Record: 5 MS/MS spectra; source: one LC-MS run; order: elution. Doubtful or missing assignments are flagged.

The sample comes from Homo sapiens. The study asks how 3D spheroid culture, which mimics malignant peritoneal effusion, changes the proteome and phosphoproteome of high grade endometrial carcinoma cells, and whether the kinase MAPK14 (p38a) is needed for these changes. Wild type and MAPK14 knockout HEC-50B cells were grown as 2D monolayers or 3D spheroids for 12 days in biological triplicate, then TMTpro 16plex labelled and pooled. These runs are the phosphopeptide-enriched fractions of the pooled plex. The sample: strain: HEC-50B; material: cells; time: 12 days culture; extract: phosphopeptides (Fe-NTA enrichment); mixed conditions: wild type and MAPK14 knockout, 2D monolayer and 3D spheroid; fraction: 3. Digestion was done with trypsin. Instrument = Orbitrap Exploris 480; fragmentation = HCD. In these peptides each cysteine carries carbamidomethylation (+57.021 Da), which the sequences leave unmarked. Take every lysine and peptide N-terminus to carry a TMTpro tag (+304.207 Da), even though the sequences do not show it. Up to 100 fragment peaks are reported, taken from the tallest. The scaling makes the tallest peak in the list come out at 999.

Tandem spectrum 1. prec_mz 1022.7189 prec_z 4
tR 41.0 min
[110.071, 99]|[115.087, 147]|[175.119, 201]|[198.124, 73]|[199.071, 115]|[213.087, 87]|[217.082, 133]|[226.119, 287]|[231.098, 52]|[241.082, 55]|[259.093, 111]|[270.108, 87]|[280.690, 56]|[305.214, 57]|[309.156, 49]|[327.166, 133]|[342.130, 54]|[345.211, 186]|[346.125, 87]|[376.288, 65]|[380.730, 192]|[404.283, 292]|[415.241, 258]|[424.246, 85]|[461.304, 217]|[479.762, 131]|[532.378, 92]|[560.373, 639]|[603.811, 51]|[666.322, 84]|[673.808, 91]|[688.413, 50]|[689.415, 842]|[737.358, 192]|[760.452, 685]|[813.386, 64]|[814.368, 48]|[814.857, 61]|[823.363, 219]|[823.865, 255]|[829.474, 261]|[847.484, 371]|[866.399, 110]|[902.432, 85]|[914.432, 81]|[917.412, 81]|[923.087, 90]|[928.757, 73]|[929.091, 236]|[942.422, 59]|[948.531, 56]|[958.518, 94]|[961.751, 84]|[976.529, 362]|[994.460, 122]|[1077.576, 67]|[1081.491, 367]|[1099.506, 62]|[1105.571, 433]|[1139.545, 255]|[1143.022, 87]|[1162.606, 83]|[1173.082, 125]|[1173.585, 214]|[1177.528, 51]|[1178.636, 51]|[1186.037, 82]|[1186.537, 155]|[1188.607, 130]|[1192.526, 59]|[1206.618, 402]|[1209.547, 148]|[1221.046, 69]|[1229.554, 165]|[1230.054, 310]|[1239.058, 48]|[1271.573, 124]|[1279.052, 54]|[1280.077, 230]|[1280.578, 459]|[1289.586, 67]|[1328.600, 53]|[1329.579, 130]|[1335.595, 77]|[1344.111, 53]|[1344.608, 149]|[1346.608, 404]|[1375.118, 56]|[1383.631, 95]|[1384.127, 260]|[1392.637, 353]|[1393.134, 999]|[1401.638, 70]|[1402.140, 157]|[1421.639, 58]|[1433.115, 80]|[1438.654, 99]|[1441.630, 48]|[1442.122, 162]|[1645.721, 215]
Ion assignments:
  175.12 y1 +R
  226.12 y3^2+ +FE
  666.32 y5 +SQ
  737.36 y6 +A
  866.40 y7 +E
  994.46 y8 +Q
  1081.49 y9 +S
  1209.55 y10 +Q
  1346.61 y11 +H
  673.81 y11^2+
  1645.72 y14 +PSD
  823.36 y14^2+
  1441.63 y26^2+
  404.28 b1 +V
  461.30 b2 +G
  560.37 b3 +V
  689.42 b4 +E
  760.45 b5 +A
  847.48 b6 +S
  976.53 b7 +E
  1105.57 b8 +E
  1206.62 b9 +T
  1192.53 y10-NH3
  1328.60 y11-H2O
  1329.58 y11-NH3
  814.86 y14-NH3^2+
  1186.04 y22-H3PO4^2+
  1229.55 y23-H3PO4^2+
  1280.08 y24-H3PO4^2+
  1344.11 y25-H3PO4^2+
  1392.64 y26-H3PO4^2+
  1433.12 y26-NH3^2+
  829.47 b6-H2O
  958.52 b7-H2O
  1188.61 b9-H2O
  1173.08 b21-H3PO4^2+
  376.29 a1
  532.38 a3
  948.53 a7
  1077.58 a8
  199.07 internal SE-H2O
  213.09 internal ET-H2O
  217.08 internal SE
  231.10 internal ET
  241.08 internal EE-H2O
  259.09 internal EE
  309.16 internal TPQ-H2O
  327.17 internal TPQ
  346.13 internal SEE
  110.07 imm(H)
  305.21 whole tag
  823.87 y14^2+ isotope
  1173.59 b21-H3PO4^2+ isotope
  1186.54 y22-H3PO4^2+ isotope
  1230.05 y23-H3PO4^2+ isotope
  1280.58 y24-H3PO4^2+ isotope
  1344.61 y25-H3PO4^2+ isotope
  1393.13 y26-H3PO4^2+ isotope
Proposed peptides: {"VGVEASEETPQTSSSSARPGT(ph)PSDHQSQEASQFER": "toss-up", "VGVEASEETPQTSS(ph)SSARPGTPSDHQSQEASQFER": "long shot", "VGVEASEETPQTSSS(ph)SARPGTPSDHQSQEASQFER": "long shot", "VGVEASEETPQTSSSS(ph)ARPGTPSDHQSQEASQFER": "long shot"}
These differ only in where the modification sits.

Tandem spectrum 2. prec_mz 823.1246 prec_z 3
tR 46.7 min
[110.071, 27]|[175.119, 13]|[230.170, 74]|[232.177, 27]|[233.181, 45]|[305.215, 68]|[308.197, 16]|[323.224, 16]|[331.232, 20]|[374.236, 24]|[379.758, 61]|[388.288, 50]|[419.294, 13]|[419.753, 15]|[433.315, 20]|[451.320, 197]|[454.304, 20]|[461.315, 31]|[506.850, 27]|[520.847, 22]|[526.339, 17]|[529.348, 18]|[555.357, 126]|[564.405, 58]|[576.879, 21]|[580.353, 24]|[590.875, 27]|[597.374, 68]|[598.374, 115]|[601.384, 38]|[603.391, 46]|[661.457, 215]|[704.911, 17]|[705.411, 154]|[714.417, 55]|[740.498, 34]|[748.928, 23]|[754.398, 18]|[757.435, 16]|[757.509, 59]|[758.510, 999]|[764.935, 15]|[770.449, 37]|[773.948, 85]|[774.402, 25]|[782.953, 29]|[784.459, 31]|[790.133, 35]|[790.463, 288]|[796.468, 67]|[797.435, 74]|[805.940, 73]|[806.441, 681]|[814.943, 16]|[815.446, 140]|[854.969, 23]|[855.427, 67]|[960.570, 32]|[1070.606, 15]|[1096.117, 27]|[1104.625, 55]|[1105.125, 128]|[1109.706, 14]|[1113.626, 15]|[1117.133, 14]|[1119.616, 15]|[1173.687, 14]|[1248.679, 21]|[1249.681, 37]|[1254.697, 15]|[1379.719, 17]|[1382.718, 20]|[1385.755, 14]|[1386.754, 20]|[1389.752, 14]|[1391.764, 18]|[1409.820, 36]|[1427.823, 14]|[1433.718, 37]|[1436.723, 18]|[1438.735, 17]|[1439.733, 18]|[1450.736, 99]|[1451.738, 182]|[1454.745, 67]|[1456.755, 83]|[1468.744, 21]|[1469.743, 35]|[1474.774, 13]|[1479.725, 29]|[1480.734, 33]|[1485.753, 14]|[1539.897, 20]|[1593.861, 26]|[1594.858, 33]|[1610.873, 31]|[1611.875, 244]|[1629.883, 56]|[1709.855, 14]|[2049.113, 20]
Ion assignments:
  451.32 y1 +K
  564.41 y2 +L
  661.46 y3 +P
  331.23 y3^2+
  758.51 y4 +P
  379.76 y4^2+
  960.57 y6 +SD
  461.32 b1 +R
  520.85 b3^2+ +KF
  754.40 b8^2+
  1709.86 b10 +SD
  855.43 b10^2+
  740.50 y4-H2O
  1109.71 b4-H3PO4
  555.36 b4-H3PO4^2+
  590.88 b5-H3PO4^2+
  1409.82 b8-H3PO4
  705.41 b8-H3PO4^2+
  748.93 b9-H3PO4^2+
  1611.88 b10-H3PO4
  806.44 b10-H3PO4^2+
  854.97 b11-H3PO4^2+
  790.46 p-H3PO4^3+
  308.20 internal PPL
  305.22 whole tag
Proposed peptides: {"RKFS(ph)AGGDSDPPLK": "near certain"}
Calculated mass: 2466.3454 Da
Bond coverage: 7 of 13
Order not fixed by the main ion series: K2-F3, S4-D8, S9-D10

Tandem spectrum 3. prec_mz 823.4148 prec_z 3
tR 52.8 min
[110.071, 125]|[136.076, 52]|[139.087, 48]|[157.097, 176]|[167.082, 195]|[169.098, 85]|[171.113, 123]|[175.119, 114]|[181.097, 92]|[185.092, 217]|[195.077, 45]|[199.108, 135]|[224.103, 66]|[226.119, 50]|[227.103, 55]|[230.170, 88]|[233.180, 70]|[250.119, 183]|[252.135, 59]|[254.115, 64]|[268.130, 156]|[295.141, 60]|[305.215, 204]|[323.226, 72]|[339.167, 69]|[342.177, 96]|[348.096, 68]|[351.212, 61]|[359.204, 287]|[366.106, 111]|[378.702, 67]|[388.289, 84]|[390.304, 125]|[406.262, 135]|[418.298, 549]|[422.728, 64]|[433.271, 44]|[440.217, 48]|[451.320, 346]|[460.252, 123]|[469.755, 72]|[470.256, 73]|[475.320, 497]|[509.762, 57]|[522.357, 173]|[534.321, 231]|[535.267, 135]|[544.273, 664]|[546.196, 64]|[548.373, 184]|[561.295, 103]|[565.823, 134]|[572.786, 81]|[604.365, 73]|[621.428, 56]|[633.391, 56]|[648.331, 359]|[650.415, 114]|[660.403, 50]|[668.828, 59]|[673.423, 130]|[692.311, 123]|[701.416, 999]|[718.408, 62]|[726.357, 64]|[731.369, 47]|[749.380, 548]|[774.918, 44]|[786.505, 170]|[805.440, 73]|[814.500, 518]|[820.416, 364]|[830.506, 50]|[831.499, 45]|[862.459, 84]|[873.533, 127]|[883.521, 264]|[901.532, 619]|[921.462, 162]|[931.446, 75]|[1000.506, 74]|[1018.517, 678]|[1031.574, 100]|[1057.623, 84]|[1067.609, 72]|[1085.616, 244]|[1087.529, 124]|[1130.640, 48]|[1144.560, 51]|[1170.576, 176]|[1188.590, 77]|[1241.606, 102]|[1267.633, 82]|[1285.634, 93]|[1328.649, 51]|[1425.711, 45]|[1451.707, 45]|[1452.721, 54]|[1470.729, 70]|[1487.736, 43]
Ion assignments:
  175.12 y1 +R
  359.20 y3 +PS
  460.25 y4 +T
  561.30 y5 +T
  648.33 y6 +S
  749.38 y7 +T
  820.42 y8 +A
  921.46 y9 +T
  1018.52 y10 +P
  509.76 y10^2+
  692.31 y13^2+ +PTS(ph)
  418.30 b1 +L
  475.32 b2 +G
  701.42 b4 +PE
  814.50 b5 +L
  901.53 b6 +S
  1085.62 b8 +PS
  342.18 y3-NH3
  544.27 y5-NH3
  731.37 y7-H2O
  1000.51 y10-H2O
  1087.53 y11-H3PO4
  1188.59 y12-H3PO4
  1285.63 y13-H3PO4
  883.52 b6-H2O
  1067.61 b8-H2O
  390.30 a1
  673.42 a4
  786.51 a5
  873.53 a6
  1057.62 a8
  157.10 internal SP-CO
  167.08 internal SP-H2O
  171.11 internal PT-CO
  181.10 internal PT-H2O
  185.09 internal SP
  199.11 internal PT
  227.10 internal PE
  348.10 internal PTS(ph)-H2O
  366.11 internal PTS(ph)
  305.22 whole tag
Proposed peptides: {"LGPELSPSPTS(ph)PTATSTTPSR": "near certain"}
Calculated mass: 2467.2168 Da
Bond coverage: 15 of 20
Order not fixed by the main ion series: P3-E4, P7-S8, P9-S11, P19-S20

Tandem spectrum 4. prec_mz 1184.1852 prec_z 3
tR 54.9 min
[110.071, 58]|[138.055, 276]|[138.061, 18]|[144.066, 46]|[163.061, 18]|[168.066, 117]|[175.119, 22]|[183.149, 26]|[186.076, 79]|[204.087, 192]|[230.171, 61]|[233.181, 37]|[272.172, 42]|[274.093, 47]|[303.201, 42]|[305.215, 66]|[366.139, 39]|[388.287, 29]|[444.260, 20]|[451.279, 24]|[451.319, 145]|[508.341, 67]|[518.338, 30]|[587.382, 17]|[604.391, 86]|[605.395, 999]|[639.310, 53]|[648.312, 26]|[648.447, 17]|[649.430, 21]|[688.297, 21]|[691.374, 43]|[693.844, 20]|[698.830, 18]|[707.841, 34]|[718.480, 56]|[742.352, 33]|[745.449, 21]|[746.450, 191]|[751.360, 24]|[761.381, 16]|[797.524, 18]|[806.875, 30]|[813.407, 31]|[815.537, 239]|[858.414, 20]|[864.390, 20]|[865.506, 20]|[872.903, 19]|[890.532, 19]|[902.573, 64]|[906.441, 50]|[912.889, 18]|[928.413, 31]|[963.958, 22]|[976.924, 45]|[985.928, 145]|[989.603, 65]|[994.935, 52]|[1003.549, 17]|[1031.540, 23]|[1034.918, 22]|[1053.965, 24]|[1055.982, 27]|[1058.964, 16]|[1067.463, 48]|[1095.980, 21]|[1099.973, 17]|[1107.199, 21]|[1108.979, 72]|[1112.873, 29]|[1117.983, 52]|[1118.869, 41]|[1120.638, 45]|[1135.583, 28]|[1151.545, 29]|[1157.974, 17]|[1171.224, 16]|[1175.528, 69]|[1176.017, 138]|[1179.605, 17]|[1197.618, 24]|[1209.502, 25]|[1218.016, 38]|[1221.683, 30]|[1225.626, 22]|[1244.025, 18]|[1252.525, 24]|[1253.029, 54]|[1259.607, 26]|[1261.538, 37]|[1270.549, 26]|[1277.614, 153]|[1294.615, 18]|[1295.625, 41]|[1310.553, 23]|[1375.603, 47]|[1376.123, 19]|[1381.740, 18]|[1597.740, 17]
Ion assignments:
  451.32 y1 +K
  508.34 y2 +G
  605.40 y3 +P
  303.20 y3^2+
  718.48 y4 +L
  815.54 y5 +P
  902.57 y6 +S
  989.60 y7 +S
  1120.64 y8 +M
  1221.68 y9 +T
  518.34 b2 +GR
  746.45 b4 +LD
  1375.60 b9
  688.30 b9^2+
  587.38 y3-H2O
  1310.55 y20-H3PO4^2+
  1031.54 b7-H3PO4
  1277.61 b9-H3PO4
  639.31 b9-H3PO4^2+
  707.84 b10-H3PO4^2+
  751.36 b11-H3PO4^2+
  872.90 b13-H3PO4^2+
  912.89 b13-H2O^2+
  994.94 b15-H3PO4^2+
  1034.92 b15-H2O^2+
  110.07 imm(H)
  305.22 whole tag
Proposed peptides: {"GRLDSS(ph)EMDHSENEDY(ph)TMSSPLPGK": "toss-up", "GRLDSS(ph)EMDHS(ph)ENEDYTMSSPLPGK": "long shot", "GRLDS(ph)SEMDHSENEDY(ph)TMSSPLPGK": "long shot", "GRLDSS(ph)EMDHSENEDYT(ph)MSSPLPGK": "long shot"}
These differ only in where the modification sits.

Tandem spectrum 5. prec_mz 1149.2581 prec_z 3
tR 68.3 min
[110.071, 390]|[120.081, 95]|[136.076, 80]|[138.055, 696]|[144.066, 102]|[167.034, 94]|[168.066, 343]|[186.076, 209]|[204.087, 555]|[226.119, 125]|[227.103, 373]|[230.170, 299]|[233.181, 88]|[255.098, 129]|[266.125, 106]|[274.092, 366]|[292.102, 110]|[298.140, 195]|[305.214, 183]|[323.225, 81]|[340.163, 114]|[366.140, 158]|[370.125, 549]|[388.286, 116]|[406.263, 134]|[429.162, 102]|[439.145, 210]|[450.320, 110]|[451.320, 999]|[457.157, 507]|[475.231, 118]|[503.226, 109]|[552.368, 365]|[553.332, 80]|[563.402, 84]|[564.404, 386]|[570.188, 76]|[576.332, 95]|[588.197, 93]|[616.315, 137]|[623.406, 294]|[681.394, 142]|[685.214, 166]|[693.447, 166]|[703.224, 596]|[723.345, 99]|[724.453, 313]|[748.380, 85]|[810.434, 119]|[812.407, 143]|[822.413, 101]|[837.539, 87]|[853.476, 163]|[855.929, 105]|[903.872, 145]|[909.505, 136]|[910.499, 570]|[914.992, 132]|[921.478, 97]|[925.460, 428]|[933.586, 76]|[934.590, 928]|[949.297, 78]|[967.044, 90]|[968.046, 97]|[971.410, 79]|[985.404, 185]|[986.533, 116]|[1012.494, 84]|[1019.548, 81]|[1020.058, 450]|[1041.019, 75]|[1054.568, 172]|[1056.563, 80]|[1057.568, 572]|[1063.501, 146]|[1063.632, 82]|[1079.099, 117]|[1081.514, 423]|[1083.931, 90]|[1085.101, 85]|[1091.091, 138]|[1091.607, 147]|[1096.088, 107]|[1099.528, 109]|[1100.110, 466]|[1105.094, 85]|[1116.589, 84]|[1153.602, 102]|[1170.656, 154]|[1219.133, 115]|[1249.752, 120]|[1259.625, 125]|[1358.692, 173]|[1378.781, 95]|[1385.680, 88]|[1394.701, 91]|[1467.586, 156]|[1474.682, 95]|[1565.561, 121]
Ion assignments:
  451.32 y1 +K
  552.37 y2 +T
  623.41 y3 +A
  724.45 y4 +T
  837.54 y5 +L
  934.59 y6 +P
  1063.63 y7 +E
  1378.78 y10 +EVS
  986.53 y15^2+
  406.26 b1 +T
  553.33 b2 +F
  681.39 b3 +Q
  810.43 b4 +E
  925.46 b5 +D
  1012.49 b6 +S
  1474.68 b10
  1081.51 b7-H3PO4
  921.48 b14-H3PO4^2+
  1116.59 p-H3PO4^3+
  110.07 imm(H)
  120.08 imm(F)
  305.21 whole tag
Proposed peptides: {"TFQEDSS(ph)PVVHQSLQEVSEPLTATK": "very likely"}
Calculated mass: 3444.7311 Da
Bond coverage: 15 of 24
Order not fixed by the main ion series: S7-V10, H11-Q15, E16-S18